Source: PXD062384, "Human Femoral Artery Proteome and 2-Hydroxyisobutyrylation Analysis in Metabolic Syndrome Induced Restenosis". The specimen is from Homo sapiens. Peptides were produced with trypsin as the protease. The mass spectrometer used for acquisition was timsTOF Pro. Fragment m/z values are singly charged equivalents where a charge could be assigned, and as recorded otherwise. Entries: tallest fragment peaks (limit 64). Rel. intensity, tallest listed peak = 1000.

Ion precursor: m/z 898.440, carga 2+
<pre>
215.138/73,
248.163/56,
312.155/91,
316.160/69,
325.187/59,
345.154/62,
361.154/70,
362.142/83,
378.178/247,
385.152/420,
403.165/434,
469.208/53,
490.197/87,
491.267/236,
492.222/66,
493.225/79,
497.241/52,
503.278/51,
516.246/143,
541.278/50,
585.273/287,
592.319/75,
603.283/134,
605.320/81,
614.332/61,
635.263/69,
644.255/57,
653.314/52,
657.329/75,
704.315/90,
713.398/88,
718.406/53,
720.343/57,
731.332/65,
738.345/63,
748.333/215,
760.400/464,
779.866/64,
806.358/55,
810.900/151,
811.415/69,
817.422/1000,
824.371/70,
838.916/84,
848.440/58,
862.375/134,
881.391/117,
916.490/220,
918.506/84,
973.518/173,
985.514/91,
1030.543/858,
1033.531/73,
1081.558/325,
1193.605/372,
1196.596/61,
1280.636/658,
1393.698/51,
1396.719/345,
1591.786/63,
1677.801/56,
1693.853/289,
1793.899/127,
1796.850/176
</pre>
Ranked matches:
- ELC[Carbamidomethyl]ISYGGVGPATIC[Carbamidomethyl]AK (confidence 99%)
Modifications: carbamidomethylation on C3 and carbamidomethylation on C15; Chemical formula: C77H126N20O25S2; Calculated mass: 1794.8644 Da; Matched intensity: 61%; Bonds covered: 11 of 16; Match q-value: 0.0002
Peak labels: [(215.14, "a2"), (325.19, "VGPA internal"), (361.15, "y3-17"), (378.18, "y3"), (385.15, "b3-18"), (403.17, "b3"), (491.27, "y4"), (516.25, "b4"), (585.27, "b5-18"), (592.32, "y5"), (603.28, "b5"), (748.33, "b6-18"), (760.40, "y7"), (817.42, "y8"), (862.38, "b8-18"), (916.49, "y9"), (973.52, "y10"), (1030.54, "y11"), (1193.61, "y12"), (1280.64, "y13"), (1393.70, "y14")]